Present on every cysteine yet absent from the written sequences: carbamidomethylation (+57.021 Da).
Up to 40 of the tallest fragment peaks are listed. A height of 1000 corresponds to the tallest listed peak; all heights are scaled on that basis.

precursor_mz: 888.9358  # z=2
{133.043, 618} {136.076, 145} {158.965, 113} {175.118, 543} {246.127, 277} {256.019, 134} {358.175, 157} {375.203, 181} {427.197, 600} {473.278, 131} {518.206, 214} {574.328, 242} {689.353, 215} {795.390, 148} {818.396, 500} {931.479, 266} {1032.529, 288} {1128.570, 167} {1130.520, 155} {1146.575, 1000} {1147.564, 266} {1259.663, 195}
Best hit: [Gln->pyro-Glu]-QFVCINTLEDTQAVR
Confidence in the match: 99%
Calculated monoisotopic mass: 1775.8512 Da
Bond coverage: 10 of 14
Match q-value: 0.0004
Protein match: WD repeat-containing protein 47 (Wdr47, Q8CGF6)
Location: 597-611
Organism: Mus musculus
Peaks accounted for:
ion	m/z
y10	1146.575
imm(C(cam))	133.043
y1	175.118
y7	818.396
y9	1032.529
y8	931.479
y5	574.328
y6	689.353
b4	518.206
y11	1259.663
y10-H2O	1128.570
b3	358.175
y4	473.278

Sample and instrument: The sample derives from Mus musculus. The sample: material: whole brain lysate immunoprecipitate; treatment: anti-Gαo IP, GDP; dose: 100 µM nucleotide; extract: gel plug in-gel tryptic digest. enzyme=trypsin. The mass spectrometer used was Q Exactive Plus, with HCD as the fragmentation method.